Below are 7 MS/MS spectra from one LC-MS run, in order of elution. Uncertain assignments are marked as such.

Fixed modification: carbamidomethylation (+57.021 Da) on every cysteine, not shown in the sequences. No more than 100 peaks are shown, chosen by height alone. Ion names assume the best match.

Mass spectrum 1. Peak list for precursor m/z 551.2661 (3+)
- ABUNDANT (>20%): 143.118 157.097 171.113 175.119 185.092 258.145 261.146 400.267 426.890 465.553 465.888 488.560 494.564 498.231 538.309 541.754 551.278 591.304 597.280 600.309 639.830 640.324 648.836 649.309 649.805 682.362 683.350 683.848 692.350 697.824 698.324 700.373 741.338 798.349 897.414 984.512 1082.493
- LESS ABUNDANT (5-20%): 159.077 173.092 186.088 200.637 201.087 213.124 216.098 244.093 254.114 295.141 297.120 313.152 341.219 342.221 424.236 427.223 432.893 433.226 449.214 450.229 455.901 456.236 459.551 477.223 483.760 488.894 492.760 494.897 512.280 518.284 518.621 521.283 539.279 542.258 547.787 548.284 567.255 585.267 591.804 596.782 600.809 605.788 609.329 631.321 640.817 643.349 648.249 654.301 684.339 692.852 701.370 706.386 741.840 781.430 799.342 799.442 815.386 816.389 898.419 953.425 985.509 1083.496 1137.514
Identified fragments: 171.113 (b2) | 465.553 (y13^3) | 798.349 (y7) | 697.824 (y13^2) | 143.118 (a2) | 400.267 (y3) | 700.373 (y7-H3PO4) | 741.338 (y6) | 649.309 (y12^2) | 648.836 (y13-H3PO4^2) | 897.414 (y8) | 185.092 (internal-SP) | 157.097 (internal-VG) | 465.888 (y13^3+i) | 1082.493 (y10) | 541.754 (y10^2) | 494.564 (y14^3) | 258.145 (b3) | 597.280 (y11-NH3^2) | 698.324 (y13^2+i) | 692.350 (y14-H3PO4^2) | 175.119 (y1) | 600.309 (y12-H3PO4^2) | 498.231 (internal-PSQGQ) | 984.512 (y10-H3PO4) | 649.805 (y12^2+i) | 567.255 (y4) | 494.897 (y14^3+i) | 799.442 (y8-H3PO4) | 692.852 (y14-H3PO4^2+i) | 492.760 (y10-H3PO4^2) | 701.370 (y7-H3PO4+i) | 216.098 (internal-SQ) | 186.088 (internal-QG) | 1083.496 (y10+i) | 295.141 (internal-PSQ-H2O) | 159.077 (internal-AS) | 313.152 (internal-PSQ) | 542.258 (y10^2+i) | 449.214 (y8^2) | 596.782 (y11-H2O^2) | 898.419 (y8+i) | 200.637 (y3^2) | 654.301 (y5) | 643.349 (y6-H3PO4) | 600.809 (y12-H3PO4^2+i) | 605.788 (y11^2) | 985.509 (y10-H3PO4+i)
Suggested sequence: VASPSQGQVGSSS[Phospho]PKR 90%; else VASPSQGQVGSS[Phospho]SPKR 10%
Same sequence; the site is what is uncertain.

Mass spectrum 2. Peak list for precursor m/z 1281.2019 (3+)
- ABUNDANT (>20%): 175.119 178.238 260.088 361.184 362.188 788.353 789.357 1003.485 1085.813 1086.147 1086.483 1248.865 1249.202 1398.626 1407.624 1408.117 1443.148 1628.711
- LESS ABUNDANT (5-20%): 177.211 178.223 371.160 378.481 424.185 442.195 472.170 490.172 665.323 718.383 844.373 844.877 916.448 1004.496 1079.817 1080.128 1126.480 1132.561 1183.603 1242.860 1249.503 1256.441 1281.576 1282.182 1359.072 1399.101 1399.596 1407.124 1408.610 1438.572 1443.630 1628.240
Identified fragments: 788.353 (y8) | 361.184 (y3) | 789.357 (y8+i) | 260.088 (b3) | 1407.624 (y27-H3PO4^2+i) | 1408.117 (y27-H3PO4^2+2i) | 1003.485 (y10) | 175.119 (y1) | 362.188 (y3+i) | 1004.496 (y10+i) | 442.195 (internal-PGSEA) | 472.170 (b5-H2O) | 916.448 (y9) | 844.373 (y16-H3PO4^2) | 1407.124 (y27-H3PO4^2) | 1408.610 (y27-H3PO4^2+3i) | 665.323 (y13-H3PO4^2) | 844.877 (y16-H3PO4^2+i)
Suggested sequence: SGDETPGSEAPGDKAVEEQGDDQDS[Phospho]EKSKPAGSDGER 85%

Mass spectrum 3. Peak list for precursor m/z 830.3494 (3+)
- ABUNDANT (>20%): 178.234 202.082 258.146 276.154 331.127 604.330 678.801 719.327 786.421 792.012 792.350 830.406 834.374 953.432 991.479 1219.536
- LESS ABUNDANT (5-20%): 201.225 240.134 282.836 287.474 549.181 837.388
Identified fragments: 202.082 (b2) | 331.127 (b3) | 258.146 (y2-H2O) | 604.330 (y5) | 1219.536 (y11) | 276.154 (y2) | 834.374 (y7) | 678.801 (y12^2)
Suggested sequence: SNESS[Phospho]PNHSLHNEAADDSQLEK 65%; else SNES[Phospho]SPNHSLHNEAADDSQLEK 10%; else SNESSPNHS[Phospho]LHNEAADDSQLEK 10%
Same sequence; the site is what is uncertain.

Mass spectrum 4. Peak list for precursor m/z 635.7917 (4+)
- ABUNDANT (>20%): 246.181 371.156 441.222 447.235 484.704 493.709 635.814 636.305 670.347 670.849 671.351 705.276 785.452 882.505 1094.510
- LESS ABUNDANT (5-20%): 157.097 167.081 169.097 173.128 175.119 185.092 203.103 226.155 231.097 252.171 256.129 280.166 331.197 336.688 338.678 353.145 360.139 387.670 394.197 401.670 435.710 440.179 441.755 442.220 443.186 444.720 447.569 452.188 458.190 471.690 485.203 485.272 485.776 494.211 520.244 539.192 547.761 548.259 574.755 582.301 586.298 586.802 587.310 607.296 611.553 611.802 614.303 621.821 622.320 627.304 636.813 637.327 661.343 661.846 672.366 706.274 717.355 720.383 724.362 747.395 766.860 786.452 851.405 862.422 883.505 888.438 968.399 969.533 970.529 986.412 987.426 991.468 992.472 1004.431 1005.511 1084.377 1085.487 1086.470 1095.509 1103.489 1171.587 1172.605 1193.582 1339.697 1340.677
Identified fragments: 670.347 (y13^2) | 670.849 (y13^2+i) | 246.181 (y2) | 882.505 (y8) | 441.222 (b4-H3PO4) | 671.351 (y13^2+2i) | 785.452 (y7) | 447.235 (y13^3) | 371.156 (internal-PASD) | 705.276 (b6-H3PO4) | 883.505 (y8+i) | 447.569 (y13^3+i) | 203.103 (internal-TT) | 661.343 (y13-H2O^2) | 458.190 (internal-PASDS) | 169.097 (internal-PA) | 441.755 (y8^2) | 969.533 (y9) | 621.821 (y12^2) | 485.272 (y9^2) | 637.327 (internal-PPAKQD) | 786.452 (y7+i) | 586.298 (y11^2) | 661.846 (y13-H2O^2+i) | 1171.587 (y11) | 586.802 (y11^2+i) | 1339.697 (y13) | 970.529 (y9+i) | 185.092 (internal-SP) | 157.097 (internal-SP-CO) | 256.129 (internal-PAS) | 539.192 (b4) | 353.145 (b6-H3PO4^2) | 622.320 (y12^2+i) | 401.670 (b7-H3PO4^2) | 167.081 (internal-SP-H2O) | 485.776 (y9^2+i) | 452.188 (b8-H3PO4^2) | 706.274 (b6-H3PO4+i) | 1103.489 (b10-H3PO4) | 1084.377 (b9-H2O) | 1004.431 (b9-H3PO4)
Suggested sequence: RSS[Phospho]QPS[Phospho]PTTVPASDSPPAKQDVK 85%; else RS[Phospho]SQPS[Phospho]PTTVPASDSPPAKQDVK 15%
Same sequence; the site is what is uncertain.

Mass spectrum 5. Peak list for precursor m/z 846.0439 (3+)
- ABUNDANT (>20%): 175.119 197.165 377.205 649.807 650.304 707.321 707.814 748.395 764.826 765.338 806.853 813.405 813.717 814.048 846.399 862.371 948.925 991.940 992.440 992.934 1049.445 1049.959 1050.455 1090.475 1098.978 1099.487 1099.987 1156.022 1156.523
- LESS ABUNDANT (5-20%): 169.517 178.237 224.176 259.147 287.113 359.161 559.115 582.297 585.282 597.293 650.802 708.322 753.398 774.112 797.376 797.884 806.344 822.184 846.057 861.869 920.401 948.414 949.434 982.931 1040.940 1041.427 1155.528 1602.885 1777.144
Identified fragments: 992.440 (y18-H3PO4^2+i) | 1099.487 (y20-H3PO4^2+i) | 1098.978 (y20-H3PO4^2) | 991.940 (y18-H3PO4^2) | 1099.987 (y20-H3PO4^2+2i) | 649.807 (y11^2) | 707.321 (y12^2) | 1049.445 (y19-H3PO4^2) | 377.205 (y6^2) | 1156.523 (y21-H3PO4^2+2i) | 175.119 (y1) | 650.304 (y11^2+i) | 992.934 (y18-H3PO4^2+2i) | 1156.022 (y21-H3PO4^2+i) | 764.826 (y13^2) | 650.802 (y11^2+2i) | 1155.528 (y21-H3PO4^2) | 806.344 (y14-H3PO4^2) | 1040.940 (y18^2) | 948.414 (y17-H3PO4^2) | 585.282 (y10^2) | 753.398 (y6) | 597.293 (y5) | 224.176 (b2-H2O)
Suggested sequence: KIVDSGVQT[Phospho]DDEETADRTYASR 95%

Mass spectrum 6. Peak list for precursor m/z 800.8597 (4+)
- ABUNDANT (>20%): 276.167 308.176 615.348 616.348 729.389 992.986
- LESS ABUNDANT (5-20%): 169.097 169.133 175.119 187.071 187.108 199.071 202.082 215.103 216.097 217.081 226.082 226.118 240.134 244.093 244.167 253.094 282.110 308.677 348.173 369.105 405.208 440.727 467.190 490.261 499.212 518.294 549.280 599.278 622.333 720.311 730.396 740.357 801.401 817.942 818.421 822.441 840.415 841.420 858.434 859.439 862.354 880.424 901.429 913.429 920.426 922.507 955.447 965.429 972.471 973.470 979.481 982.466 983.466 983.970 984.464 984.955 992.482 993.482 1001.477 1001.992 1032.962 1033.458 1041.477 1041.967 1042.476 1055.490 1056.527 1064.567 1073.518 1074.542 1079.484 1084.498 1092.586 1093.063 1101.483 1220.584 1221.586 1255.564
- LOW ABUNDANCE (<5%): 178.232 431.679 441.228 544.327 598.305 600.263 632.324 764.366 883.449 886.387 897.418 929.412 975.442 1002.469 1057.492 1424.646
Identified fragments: 615.348 (y5) | 729.389 (y6) | 992.986 (y17-H3PO4^2+i) | 276.167 (y2) | 616.348 (y5+i) | 308.176 (y5^2) | 993.482 (y17-H3PO4^2+2i) | 518.294 (y4) | 972.471 (y8) | 405.208 (y3) | 858.434 (y7) | 992.482 (y17-H3PO4^2) | 730.396 (y6+i) | 215.103 (b2) | 175.119 (y1) | 973.470 (y8+i) | 216.097 (internal-TN) | 1041.477 (y17^2) | 1220.584 (y10) | 308.677 (y5^2+i) | 859.439 (y7+i) | 187.071 (internal-GE) | 226.118 (internal-PQ) | 187.108 (a2) | 199.071 (internal-ES-H2O) | 1101.483 (b11-H2O) | 244.093 (internal-NE) | 226.082 (internal-NE-H2O) | 1073.518 (y9) | 1033.458 (y17-NH3^2+i) | 955.447 (y8-NH3) | 202.082 (internal-NS) | 217.081 (internal-ES) | 840.415 (y7-H2O) | 1032.962 (y17-NH3^2) | 841.420 (y7-H2O+i) | 1221.586 (y10+i) | 886.387 (b9-NH3)
Suggested sequence: VDNSSLTGESEPQTRS[Phospho]PDFTNENPLETR 65%; else VDNSSLTGESEPQT[Phospho]RSPDFTNENPLETR 10%
Same sequence; the site is what is uncertain.

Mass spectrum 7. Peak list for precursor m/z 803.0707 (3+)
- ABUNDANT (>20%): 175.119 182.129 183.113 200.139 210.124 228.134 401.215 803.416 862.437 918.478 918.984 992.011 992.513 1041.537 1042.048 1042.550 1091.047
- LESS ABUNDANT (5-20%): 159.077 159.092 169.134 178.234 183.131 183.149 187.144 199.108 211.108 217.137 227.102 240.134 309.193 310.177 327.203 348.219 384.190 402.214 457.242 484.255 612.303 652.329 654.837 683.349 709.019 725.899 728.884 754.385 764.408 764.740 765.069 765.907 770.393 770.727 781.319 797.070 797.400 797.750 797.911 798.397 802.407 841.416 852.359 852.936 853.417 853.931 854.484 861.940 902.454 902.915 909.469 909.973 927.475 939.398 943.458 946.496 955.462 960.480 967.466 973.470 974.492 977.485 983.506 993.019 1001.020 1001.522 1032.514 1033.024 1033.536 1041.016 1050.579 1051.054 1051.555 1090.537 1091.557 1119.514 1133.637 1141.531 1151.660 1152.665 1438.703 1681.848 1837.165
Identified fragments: 1042.048 (y18-H3PO4^2+i) | 1041.537 (y18-H3PO4^2) | 992.011 (y17-H3PO4^2) | 401.215 (y3) | 992.513 (y17-H3PO4^2+i) | 200.139 (a2) | 1042.550 (y18-H3PO4^2+2i) | 175.119 (y1) | 918.984 (y16-H3PO4^2+i) | 918.478 (y16-H3PO4^2) | 210.124 (b2-H2O) | 862.437 (y15-H3PO4^2+i) | 228.134 (b2) | 1091.047 (y18^2+i) | 841.416 (y8-H3PO4) | 993.019 (y17-H3PO4^2+2i) | 861.940 (y15-H3PO4^2) | 309.193 (b3-H2O) | 1091.557 (y18^2+2i) | 159.092 (imm. W) | 1151.660 (b10-NH3) | 955.462 (y9-H3PO4) | 754.385 (y7-H3PO4) | 1090.537 (y18^2) | 484.255 (y4-H3PO4) | 310.177 (b3-NH3) | 1438.703 (y13-H3PO4) | 797.400 (parent-NH3^3) | 797.911 (y14-H3PO4^2) | 327.203 (b3) | 967.466 (y16^2) | 683.349 (y6-H3PO4) | 402.214 (y3+i) | 612.303 (y5-H3PO4) | 457.242 (b4-NH3) | 1141.531 (y10-H3PO4) | 854.484 (b7-NH3) | 725.899 (b12-H2O^2) | 852.359 (y7) | 797.070 (parent-H2O^3) | 384.190 (y3-NH3) | 781.319 (y6) | 199.108 (internal-PE-CO) | 1152.665 (b10-NH3+i) | 211.108 (b2-NH3) | 939.398 (y8) | 159.077 (internal-SA) | 227.102 (internal-PE)
Suggested sequence: QVVFLQRPVTWNSAAQT[Phospho]PER 99%

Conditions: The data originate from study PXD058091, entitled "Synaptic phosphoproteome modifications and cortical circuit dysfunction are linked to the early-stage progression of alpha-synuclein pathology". Organism(s): Mus musculus. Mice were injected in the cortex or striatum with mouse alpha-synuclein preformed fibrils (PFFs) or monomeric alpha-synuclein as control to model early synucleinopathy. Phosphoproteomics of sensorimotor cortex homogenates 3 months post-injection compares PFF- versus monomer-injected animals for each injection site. Recorded for this sample: strain: C57; material: sensorimotor cortex homogenate; treatment: monomeric alpha-synuclein (control); time: 3 months post-injection; extract: phosphopeptide enrichment (PolyMAC). The peptides result from digestion with trypsin. The spectra come from Orbitrap Fusion Lumos, and fragmentation was by HCD.